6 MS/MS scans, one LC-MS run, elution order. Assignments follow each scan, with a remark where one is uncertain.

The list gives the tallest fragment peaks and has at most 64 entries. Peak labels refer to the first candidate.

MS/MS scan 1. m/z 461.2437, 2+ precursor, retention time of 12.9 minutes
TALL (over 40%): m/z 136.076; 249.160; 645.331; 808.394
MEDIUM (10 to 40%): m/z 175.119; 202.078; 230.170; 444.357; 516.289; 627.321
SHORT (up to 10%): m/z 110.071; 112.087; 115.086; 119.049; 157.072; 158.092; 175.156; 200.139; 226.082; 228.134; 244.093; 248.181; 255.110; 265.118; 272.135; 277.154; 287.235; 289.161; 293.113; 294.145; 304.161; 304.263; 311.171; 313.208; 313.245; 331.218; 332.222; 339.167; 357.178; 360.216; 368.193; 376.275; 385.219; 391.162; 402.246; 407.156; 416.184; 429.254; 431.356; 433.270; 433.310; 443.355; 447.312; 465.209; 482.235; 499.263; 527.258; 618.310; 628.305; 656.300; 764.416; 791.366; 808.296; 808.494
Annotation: no assignments
Suggested sequence: unknown
Neutral mass: 920.473 Da

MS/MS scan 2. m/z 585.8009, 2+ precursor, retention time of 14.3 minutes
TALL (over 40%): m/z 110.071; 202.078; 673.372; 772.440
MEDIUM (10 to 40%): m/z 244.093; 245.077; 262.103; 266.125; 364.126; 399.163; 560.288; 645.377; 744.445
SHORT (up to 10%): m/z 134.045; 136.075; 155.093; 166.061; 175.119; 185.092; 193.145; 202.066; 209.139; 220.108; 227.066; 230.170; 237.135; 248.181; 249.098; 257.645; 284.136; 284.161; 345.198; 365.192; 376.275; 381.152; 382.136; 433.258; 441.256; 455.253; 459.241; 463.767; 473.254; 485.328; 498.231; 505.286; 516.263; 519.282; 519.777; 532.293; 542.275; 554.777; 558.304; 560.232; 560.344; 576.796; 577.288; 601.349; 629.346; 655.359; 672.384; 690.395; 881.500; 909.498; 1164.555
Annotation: no assignments
Suggested sequence: no confident match
Neutral mass: 1169.587 Da

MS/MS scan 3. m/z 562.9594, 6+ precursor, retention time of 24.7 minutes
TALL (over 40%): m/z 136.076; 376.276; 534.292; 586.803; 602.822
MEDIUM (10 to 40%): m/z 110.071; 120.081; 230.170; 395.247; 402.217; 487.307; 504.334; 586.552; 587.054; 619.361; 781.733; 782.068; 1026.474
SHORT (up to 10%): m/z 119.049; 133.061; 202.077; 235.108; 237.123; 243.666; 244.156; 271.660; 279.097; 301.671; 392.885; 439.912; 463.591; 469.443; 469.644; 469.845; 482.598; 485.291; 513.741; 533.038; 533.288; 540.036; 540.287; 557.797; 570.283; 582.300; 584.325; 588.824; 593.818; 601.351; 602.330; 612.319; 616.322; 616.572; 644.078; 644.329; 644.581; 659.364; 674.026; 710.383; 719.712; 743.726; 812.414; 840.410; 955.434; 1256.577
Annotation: 376.276 -> y1 +K[+229.1629], 504.334 -> y2 +Q, 619.361 -> y3 +D, 395.247 -> b3(2+) +[+229.1629]-SK[+229.1629]D, 534.292 -> b5(2+) +YD, 602.822 -> b6(2+) +H, 402.217 -> b6(3+), 659.364 -> b7(2+) +I, 439.912 -> b7(3+), 463.591 -> b8(3+) +A, 482.598 -> b9(3+) +G, 674.026 -> b14(3+), 719.712 -> b15(3+) +H, 781.733 -> b17(3+) +AD, 487.307 -> y2-17, 244.156 -> y2-17(2+), 601.351 -> y3-18, 602.330 -> y3-17, 301.671 -> y3-17(2+), 593.818 -> b6-18(2+), 235.108 -> int. AY, 279.097 -> int. DY, 110.071 -> immonium H, 120.081 -> immonium F, 136.076 -> immonium Y, 230.170 -> tag ion, 782.068 -> b17(3+) 13C
Suggested sequence: [+229.1629]-SK[+229.1629]DYDHIAGAYRPSHADFTYDQK[+229.1629] 0.98
Calculated mass: 3371.7143 Da
Neutral mass: 3371.713 Da
Residues whose order the peaks leave open: S1-D3, Y4-D5, A10-S14, A16-D17, F18-Y20

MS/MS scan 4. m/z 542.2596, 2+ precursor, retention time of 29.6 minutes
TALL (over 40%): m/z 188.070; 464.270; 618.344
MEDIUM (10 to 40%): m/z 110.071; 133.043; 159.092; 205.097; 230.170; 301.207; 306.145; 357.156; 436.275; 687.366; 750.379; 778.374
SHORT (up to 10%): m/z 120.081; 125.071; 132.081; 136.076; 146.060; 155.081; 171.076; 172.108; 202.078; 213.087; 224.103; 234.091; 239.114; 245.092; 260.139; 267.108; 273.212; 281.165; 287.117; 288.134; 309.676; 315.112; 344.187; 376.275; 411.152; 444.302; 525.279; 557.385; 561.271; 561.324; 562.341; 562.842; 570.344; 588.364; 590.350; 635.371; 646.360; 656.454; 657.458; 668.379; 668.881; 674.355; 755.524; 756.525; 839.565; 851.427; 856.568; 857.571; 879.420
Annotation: 205.097 -> y1 +W, 306.145 -> y2 +T, 301.207 -> b1 +[+229.1629]-A, 464.270 -> b2 +Y, 561.324 -> b3 +P, 618.344 -> b4 +G, 778.374 -> b5 +C[+57.0215], 879.420 -> b6 +T, 288.134 -> y2-18, 273.212 -> a1, 436.275 -> a2, 590.350 -> a4, 750.379 -> a5, 851.427 -> a6, 155.081 -> int. PG, 315.112 -> int. PGC[+57.0215], 133.043 -> immonium C(cam), 136.076 -> immonium Y, 159.092 -> immonium W, 230.170 -> tag ion
Suggested sequence: [+229.1629]-AYPGC[+57.0215]TW 0.85
Calculated mass: 1082.5058 Da
Neutral mass: 1082.505 Da
Residues whose order the peaks leave open: none

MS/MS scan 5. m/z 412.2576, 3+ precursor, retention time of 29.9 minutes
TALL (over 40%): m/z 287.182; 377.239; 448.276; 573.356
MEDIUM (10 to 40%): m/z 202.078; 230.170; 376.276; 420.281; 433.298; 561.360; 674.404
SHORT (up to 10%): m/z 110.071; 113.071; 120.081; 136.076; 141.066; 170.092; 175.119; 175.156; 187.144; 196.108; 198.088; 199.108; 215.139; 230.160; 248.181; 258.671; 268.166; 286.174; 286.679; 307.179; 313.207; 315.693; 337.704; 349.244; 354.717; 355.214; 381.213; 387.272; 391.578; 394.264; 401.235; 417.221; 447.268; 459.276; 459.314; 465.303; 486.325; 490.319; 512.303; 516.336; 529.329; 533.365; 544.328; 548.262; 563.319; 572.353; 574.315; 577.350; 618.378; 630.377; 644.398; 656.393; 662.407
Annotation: 376.276 -> y1 +K[+229.1629], 490.319 -> y2 +N, 662.407 -> y4 +AT, 377.239 -> b1 +[+229.1629]-F, 573.356 -> b3 +VP, 644.398 -> b4 +A, 287.182 -> y3-18(2+), 349.244 -> a1, 268.166 -> int. VPA, 120.081 -> immonium F, 230.170 -> tag ion
Suggested sequence: [+229.1629]-FVPATNK[+229.1629] 0.45
Neutral mass: 1233.751 Da

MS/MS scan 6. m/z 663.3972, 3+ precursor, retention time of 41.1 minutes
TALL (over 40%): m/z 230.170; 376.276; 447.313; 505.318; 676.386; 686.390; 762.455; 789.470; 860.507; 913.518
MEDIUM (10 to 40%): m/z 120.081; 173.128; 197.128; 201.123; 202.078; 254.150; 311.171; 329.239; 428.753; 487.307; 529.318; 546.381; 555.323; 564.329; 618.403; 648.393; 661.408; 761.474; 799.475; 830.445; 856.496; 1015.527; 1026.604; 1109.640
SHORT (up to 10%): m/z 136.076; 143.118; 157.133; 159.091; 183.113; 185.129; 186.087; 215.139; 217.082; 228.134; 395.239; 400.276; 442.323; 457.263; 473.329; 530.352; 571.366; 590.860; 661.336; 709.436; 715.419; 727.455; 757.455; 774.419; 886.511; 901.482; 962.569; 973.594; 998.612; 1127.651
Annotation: 376.276 -> y1 +K[+229.1629], 447.313 -> y2 +A, 546.381 -> y3 +V, 661.408 -> y4 +D, 762.455 -> y5 +T, 962.569 -> y7 +TV, 329.239 -> b1 +[+229.1629]-V, 442.323 -> b2 +I, 571.366 -> b3 +E, 686.390 -> b4 +D, 799.475 -> b5 +L, 856.496 -> b6 +G, 913.518 -> b7 +G, 1026.604 -> b8 +L, 1127.651 -> b9 +T, 1109.640 -> b9-18, 998.612 -> a8, 173.128 -> int. TV-28, 183.113 -> int. TV-18, 197.128 -> int. LT-18, 201.123 -> int. TV, 215.139 -> int. LT, 217.082 -> int. TD, 228.134 -> int. LGG, 230.170 -> tag ion
Suggested sequence: [+229.1629]-VIEDLGGLTVTDVAK[+229.1629] 0.99
Calculated mass: 1987.1607 Da
Neutral mass: 1987.170 Da
Residues whose order the peaks leave open: none

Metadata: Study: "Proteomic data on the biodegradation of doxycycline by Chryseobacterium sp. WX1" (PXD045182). Sample from Chryseobacterium sp. P567. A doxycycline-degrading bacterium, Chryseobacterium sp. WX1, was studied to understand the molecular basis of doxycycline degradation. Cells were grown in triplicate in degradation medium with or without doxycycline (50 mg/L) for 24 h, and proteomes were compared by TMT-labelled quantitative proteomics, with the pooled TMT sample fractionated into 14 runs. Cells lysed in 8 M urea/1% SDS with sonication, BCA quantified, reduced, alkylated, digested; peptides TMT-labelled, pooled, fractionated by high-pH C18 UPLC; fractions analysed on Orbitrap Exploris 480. Conditions of this sample: strain: WX1; material: cells; time: 24 h; medium: doxycycline degradation medium. The digesting enzyme was trypsin. The spectra come from Orbitrap Exploris 480, and fragmentation was by HCD.